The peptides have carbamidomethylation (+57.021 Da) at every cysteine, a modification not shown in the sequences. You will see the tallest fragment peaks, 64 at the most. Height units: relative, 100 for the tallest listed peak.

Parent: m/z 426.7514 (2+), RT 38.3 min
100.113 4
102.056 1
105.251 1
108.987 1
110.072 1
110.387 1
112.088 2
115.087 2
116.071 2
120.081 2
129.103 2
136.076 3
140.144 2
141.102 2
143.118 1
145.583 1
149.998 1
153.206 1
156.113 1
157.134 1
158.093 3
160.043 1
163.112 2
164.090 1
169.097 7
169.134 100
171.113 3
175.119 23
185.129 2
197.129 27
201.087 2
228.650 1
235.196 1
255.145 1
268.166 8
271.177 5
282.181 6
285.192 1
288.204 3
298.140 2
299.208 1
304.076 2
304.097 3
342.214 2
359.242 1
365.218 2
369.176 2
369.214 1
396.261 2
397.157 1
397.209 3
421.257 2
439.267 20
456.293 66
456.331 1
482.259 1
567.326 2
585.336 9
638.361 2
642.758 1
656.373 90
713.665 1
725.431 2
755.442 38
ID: PVAEPALR
Estimated probability: 99%
Mods: none; Precursor error: +2.0 ppm; Explained intensity: 89%; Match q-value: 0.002
Marked peaks:
102.056,imm E
112.088,imm R-NH3
141.102,internal PA-CO
143.118,internal VA-CO
157.134,internal AL-CO
158.093,y1-NH3+
169.097,internal PA
169.134,a2+
171.113,internal VA
175.119,y1+
185.129,internal AL
197.129,b2+
201.087,internal AE
228.650,y4++
268.166,b3+
271.177,y2-NH3+
282.181,internal PAL
288.204,y2+
298.140,internal AEP
342.214,y3-NH3+
359.242,y3+
369.176,internal AEPA
369.214,a4+
397.209,b4+
439.267,y4-NH3+
456.293,y4+
567.326,y5-H2O+
585.336,y5+
638.361,y6-H2O+
656.373,y6+
755.442,y7+

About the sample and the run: Sample origin: Homo sapiens. The study investigates how HDAC4 forms a complex with HDAC1/HDAC2 to deacetylate H2BK120 and support homologous recombination DNA repair, and how HDAC4 degradation contributes to senescence. For interactor discovery, GFP-tagged HDAC4 was pulled down from leiomyosarcoma cell lysates with GFP-Trap beads (V5-Trap beads as control) and the co-purified proteins were identified by LC-MS/MS. Sample conditions: strain: SK-LMS-1; material: cell lysate; genotype: HDAC4-GFP expression; treatment: HDAC4-GFP pull-down (GFP-Trap beads); extract: immunoprecipitate, in-gel trypsin digest; method: nano LC-MS/MS, Top20 data-dependent acquisition. Peptides were generated by digestion with trypsin. Precursor fragmentation: HCD.